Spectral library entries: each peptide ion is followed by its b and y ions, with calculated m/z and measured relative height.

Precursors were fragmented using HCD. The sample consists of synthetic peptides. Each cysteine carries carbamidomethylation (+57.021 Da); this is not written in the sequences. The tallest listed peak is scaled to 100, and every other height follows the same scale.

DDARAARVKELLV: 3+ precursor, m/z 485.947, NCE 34
-----
118.086 58% (y1)
231.061 5% (b2)
231.170 25% (y2)
302.098 1% (b3)
378.691 6% (b7++)
458.199 2% (b4)
492.273 16% (b9++)
529.237 1% (b5)
556.794 87% (b10++)
613.336 100% (b11++)
669.878 55% (b12++)
855.443 1% (b8)
-----

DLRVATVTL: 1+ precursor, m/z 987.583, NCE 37
-----
229.118 42% (b2)
233.150 15% (y2)
385.219 51% (b3)
656.373 34% (b6)
759.472 56% (y7)
872.556 100% (y8)
-----

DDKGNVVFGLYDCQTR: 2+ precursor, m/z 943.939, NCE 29
-----
175.119 9% (y1)
416.178 6% (b4)
530.221 11% (b5)
564.256 29% (y4)
629.289 28% (b6)
679.283 9% (y5)
728.357 20% (b7)
828.912 26% (y14++)
842.346 20% (y6)
875.426 12% (b8)
886.425 9% (y15++)
955.430 13% (y7)
1012.452 52% (y8)
1045.531 7% (b10)
1159.520 100% (y9)
1208.595 5% (b11)
1258.589 84% (y10)
1357.657 15% (y11)
1471.700 14% (y12)
1528.721 29% (y13)
-----

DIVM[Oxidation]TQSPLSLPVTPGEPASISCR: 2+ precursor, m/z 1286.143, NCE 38
-----
175.119 14% (y1)
229.118 30% (b2)
328.187 36% (b3)
335.150 7% (y2)
422.182 22% (y3)
475.222 23% (b4)
535.266 9% (y4)
576.270 8% (b5)
622.298 13% (y5)
693.335 2% (y6)
704.328 3% (b6)
790.388 89% (y7)
919.430 3% (y8)
976.452 5% (y9)
1073.504 67% (y10)
1174.552 18% (y11)
1273.620 4% (y12)
1370.673 100% (y13)
1483.757 10% (y14)
1570.789 11% (y15)
1683.873 2% (y16)
1780.926 16% (y17)
1781.899 17% (b17)
1867.958 4% (y18)
-----